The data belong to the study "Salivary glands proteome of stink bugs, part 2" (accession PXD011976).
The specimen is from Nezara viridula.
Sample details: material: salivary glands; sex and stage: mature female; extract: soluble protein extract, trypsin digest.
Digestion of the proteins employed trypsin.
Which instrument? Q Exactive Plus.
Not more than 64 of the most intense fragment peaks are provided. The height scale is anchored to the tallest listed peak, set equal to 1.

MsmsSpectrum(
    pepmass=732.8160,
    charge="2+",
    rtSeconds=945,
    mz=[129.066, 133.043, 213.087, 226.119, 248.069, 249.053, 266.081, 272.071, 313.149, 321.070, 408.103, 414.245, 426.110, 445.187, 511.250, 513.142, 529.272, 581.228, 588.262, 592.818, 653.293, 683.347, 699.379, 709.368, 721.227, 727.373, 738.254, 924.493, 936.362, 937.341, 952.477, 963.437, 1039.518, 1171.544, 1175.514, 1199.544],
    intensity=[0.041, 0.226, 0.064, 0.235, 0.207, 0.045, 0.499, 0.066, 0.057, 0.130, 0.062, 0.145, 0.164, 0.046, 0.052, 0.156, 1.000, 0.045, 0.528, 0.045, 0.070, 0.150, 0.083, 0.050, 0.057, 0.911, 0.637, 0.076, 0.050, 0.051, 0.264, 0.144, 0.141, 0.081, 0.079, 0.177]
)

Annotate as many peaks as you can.
266.08 -> y2 +C[+57.0215]S, 426.11 -> y3 +C[+57.0215], 513.14 -> y4 +S, 738.25 -> y6 +PQ, 936.36 -> y8 +PT, 414.25 -> b4, 529.27 -> b5 +D, 727.37 -> b7 +PT, 952.48 -> b9 +PQ, 1039.52 -> b10 +S, 1199.54 -> b11 +C[+57.0215], 248.07 -> y2-H2O, 408.10 -> y3-H2O, 721.23 -> y6-NH3, 709.37 -> b7-H2O, 699.38 -> a7, 924.49 -> a9, 1171.54 -> a11, 213.09 -> int(DP), 226.12 -> int(PQ), 313.15 -> int(PQS), 321.07 -> int(C[+57.0215]C[+57.0215]), 511.25 -> int(PTPQS), 133.04 -> imm(C(cam))

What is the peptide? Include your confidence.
{"RSGLDPTPQSC[+57.0215]C[+57.0215]S": "99%"}

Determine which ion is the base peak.
At m/z 529.272: b5, corresponding to the first 5 residues (RSGLD), charge 1+.

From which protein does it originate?
thioredoxin-disulfide reductase (NADPH) (NEZAVI_LOCUS10906, A0A9P0MR66), residues 521 to 533.

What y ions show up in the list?
y2, y3, y4, y6 and y8.

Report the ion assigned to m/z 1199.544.
Ion b11 is the peak at m/z 1199.544: the first 11 residues (RSGLDPTPQSC), charge 1+.